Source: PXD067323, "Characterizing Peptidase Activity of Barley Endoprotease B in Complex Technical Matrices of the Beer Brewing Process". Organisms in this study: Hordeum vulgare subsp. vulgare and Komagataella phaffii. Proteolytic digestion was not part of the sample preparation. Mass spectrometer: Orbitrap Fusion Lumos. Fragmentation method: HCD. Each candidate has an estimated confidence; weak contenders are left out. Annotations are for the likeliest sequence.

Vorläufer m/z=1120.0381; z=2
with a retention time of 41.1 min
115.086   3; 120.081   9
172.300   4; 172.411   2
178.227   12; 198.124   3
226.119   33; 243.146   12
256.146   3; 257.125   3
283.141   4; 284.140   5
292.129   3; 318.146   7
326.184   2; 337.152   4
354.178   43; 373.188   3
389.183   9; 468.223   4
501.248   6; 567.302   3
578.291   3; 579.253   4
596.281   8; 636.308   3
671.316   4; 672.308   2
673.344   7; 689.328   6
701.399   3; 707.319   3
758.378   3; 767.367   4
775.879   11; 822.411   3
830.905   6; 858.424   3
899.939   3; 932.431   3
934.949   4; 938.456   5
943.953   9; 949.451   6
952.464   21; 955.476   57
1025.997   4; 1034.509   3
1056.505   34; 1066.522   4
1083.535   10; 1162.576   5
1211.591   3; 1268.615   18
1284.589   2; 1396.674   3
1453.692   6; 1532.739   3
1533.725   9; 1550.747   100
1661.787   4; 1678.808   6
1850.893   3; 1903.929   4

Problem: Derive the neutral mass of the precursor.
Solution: Neutral mass: 2238.062 Da; formula: (m/z − 1.00728) × 2.

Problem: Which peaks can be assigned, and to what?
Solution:
ion	m/z
immonium F	120.081
int. PQ-28	198.124
int. PQ	226.119
int. PW-28	256.146
int. QQ	257.125
int. QPG	283.141
int. PW	284.140
y2	292.129
b3-18	318.146
int. PQQ	354.178
int. FPQ	373.188
y3	389.183
int. PGQGQ	468.223
int. FPQQ	501.248
int. PGQRQ	567.302
int. PGQGQQ	596.281
int. PQQPGQ	636.308
b6-18	671.316
y5	673.344
b6	689.328
y14-17^2	767.367
y14^2	775.879
y15-18^2	830.905
y7	858.424
y8-17	938.456
y17-17^2	943.953
y17^2	952.464
y8	955.476
y18^2	1025.997
y9	1083.535
y10	1211.591
y11	1268.615
b12	1284.589
y12	1396.674
y13	1453.692
y14-18	1532.739
y14-17	1533.725
y14	1550.747
y15-17	1661.787
y15	1678.808
b17	1850.893
y17	1903.929

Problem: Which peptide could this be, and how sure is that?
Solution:
1) STFPQQPGQGQQPGQRQPWS | 99%

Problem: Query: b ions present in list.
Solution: b6, b12 and b17.

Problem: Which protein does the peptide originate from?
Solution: D hordein (A0A8I6WKF6, Hordeum vulgare), residues 171 to 190; it is shared, with other genes numbering 2.